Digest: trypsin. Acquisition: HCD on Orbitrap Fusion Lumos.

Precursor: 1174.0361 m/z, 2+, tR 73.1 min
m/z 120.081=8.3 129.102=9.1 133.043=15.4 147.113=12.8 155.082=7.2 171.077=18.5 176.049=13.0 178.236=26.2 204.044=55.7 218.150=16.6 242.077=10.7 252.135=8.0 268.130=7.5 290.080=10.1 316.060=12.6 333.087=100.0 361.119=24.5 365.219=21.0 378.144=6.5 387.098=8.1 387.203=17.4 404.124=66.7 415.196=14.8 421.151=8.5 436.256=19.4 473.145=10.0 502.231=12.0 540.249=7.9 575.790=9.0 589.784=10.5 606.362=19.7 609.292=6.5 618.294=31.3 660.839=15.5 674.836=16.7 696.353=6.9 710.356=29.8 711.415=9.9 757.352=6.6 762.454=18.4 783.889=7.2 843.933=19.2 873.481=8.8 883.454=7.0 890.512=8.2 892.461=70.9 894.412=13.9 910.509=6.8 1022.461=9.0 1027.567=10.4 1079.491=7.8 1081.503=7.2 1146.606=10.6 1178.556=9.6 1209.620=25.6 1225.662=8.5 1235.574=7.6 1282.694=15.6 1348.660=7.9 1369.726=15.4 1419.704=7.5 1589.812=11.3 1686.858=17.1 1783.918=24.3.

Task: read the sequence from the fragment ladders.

The precursor appears at m/z 1174.0361 with charge 2+; its neutral mass is 2346.058 Da.

y series from the C-terminal end, starting value H2O + H+ (19.018):
y1 147.113: +128.095 = K
y2 218.150: +71.037 = A
y3 365.219: +147.069 = F
y4 436.256: +71.037 = A
y6 606.362: +170.106 = a gap that may be A + V, or G + L/I (this step gives no order)
y(n) 762.454: +156.092 = a gap that may be R, or G + V (this step gives no order)
y(n) 890.512: +128.058 = Q
y(n) 1027.567: +137.055 = H
y(n) 1225.662: +198.095 = a gap that may be P + T (this step gives no order)
y(n) 1282.694: +57.032 = G
y(n) 1369.726: +87.032 = S
y(n) 1589.812: +220.086 = a gap that may be G + Y (this step gives no order)
y(n) 1686.858: +97.046 = P
y(n) 1783.918: +97.060 = P
The gap from the last y ion to the whole peptide (MH+) is 563.15, which corresponds to an open gap

From the N-terminus, the b series, with one proton (1.007) as its origin:
b1 204.044: +203.037 = C(+57.02) with the terminal +43.01
b2 333.087: +129.043 = E
b3 404.124: +71.037 = A

The complement of y 1783.918 lies 160.03 from b 404.124: C(+57.02)

Combined: [+43.0058]-C[+57.0215]EAC[+57.0215]PP{220.086}SG{198.095}HQ{156.092}{170.106}AFAK. These steps give only the mass of each gap.

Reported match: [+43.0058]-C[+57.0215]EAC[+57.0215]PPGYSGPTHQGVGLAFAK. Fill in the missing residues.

220.086 Da is GY, whose residues add up to 220.085.
198.095 Da is PT, whose residues add up to 198.100.
156.092 Da is GV, whose residues add up to 156.090.
170.106 Da is GL, whose residues add up to 170.106.
Calculated mass 2346.052 Da; observed 2346.058 Da.

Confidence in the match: 90%
Explained peaks: 147.113: y1, 218.150: y2, 365.219: y3, 436.256: y4, 606.362: y6, 762.454: y8, 890.512: y9, 1027.567: y10, 1225.662: y12, 1282.694: y13, 1369.726: y14, 1589.812: y16, 1686.858: y17, 843.933: y17^2, 1783.918: y18, 892.461: y18^2, 204.044: b1, 333.087: b2, 404.124: b3, 129.102: y1-H2O, 873.481: y9-NH3, 883.454: y18-H2O^2, 176.049: a1, 155.082: internal PG, 252.135: internal PPG, 361.119: internal EAC[+57.0215], 415.196: internal PPGY, 502.231: internal PPGYS, 120.081: imm F, 133.043: imm C(cam)